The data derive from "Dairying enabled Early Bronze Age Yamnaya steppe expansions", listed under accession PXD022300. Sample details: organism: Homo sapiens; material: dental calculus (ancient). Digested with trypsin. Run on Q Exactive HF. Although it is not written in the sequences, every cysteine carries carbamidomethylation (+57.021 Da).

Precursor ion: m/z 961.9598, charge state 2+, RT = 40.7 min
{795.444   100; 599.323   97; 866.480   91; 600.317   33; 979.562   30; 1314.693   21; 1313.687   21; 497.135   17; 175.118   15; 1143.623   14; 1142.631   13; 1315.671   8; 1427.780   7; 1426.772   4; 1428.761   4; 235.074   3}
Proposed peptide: M[+15.9949]SDM[+15.9949]LGNYIAPVPAQQR [very strong]
Mods: oxidation on M1 and oxidation on M4
Formula: C81H131N23O27S2
Theoretical neutral mass: 1921.9026 Da
Precursor error: +1.3 ppm
Bond coverage: 9 of 16
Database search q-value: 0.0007
Residues whose order the peaks leave open: M1-S2, D3-M4, G6-N7, P11-V12, P13-Q16
Annotation:
{795.444   100 <y7>; 599.323   97 <y5>; 866.480   91 <y8>; 600.317   33 <?>; 979.562   30 <y9>; 1314.693   21 <y12 13C>; 1313.687   21 <y12>; 497.135   17 <b4>; 175.118   15 <y1>; 1143.623   14 <?>; 1142.631   13 <y10>; 1315.671   8 <?>; 1427.780   7 <?>; 1426.772   4 <y13>; 1428.761   4 <?>; 235.074   3 <b2>}